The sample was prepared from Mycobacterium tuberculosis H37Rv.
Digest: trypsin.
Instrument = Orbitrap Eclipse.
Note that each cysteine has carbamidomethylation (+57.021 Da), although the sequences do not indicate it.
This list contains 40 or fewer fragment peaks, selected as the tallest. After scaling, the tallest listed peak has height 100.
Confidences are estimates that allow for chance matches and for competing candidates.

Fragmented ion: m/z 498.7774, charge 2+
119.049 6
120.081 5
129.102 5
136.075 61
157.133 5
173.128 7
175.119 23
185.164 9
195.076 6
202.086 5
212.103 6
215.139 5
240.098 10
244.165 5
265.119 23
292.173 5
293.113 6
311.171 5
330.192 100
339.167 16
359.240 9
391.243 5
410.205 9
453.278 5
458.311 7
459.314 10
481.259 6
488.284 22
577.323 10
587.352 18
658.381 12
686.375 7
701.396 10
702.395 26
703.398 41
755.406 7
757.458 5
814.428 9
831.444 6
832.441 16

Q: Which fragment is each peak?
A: y1 +R at 175.12, y4 +LAE at 488.28, y5 +V at 587.35, y7 +VA at 757.46, b2 +(-17.03)-QQ at 240.10, b3 +V at 339.17, b4 +A at 410.21, a2 at 212.10, a3 at 311.17

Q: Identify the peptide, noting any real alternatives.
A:
* (-17.03)-QQVAVLAER, 99%